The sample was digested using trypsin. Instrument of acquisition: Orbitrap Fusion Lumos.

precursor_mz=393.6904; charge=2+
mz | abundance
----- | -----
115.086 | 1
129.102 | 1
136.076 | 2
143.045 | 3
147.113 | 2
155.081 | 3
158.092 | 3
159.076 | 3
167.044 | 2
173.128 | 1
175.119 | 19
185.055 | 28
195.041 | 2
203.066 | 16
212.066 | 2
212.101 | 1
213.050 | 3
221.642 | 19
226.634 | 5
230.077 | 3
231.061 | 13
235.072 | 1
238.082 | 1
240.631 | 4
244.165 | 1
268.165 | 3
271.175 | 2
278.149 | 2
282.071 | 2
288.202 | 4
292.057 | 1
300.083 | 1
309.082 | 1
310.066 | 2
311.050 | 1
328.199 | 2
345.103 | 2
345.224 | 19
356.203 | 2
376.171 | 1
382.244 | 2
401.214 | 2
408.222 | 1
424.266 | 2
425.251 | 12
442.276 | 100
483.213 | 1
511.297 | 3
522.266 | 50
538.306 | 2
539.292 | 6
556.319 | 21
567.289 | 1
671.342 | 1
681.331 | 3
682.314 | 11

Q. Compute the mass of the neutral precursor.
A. 785.366 Da [(m/z − 1.00728) × 2].

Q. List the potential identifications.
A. DDNPGLR (confidence 99%)

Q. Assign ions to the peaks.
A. int PG 155.081 | y1-NH3 158.092 | y1 175.119 | a2 203.066 | int NP 212.101 | b2-H2O 213.050 | y4++ 221.642 | int DN 230.077 | b2 231.061 | int PGL 268.165 | y2-NH3 271.175 | y2 288.202 | y3-NH3 328.199 | b3 345.103 | y3 345.224 | y4-H2O 424.266 | y4-NH3 425.251 | y4 442.276 | y5-NH3 539.292 | y5 556.319 | y6 671.342

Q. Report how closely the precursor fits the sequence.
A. m/z (calc) = 393.6907; error = -0.7 ppm.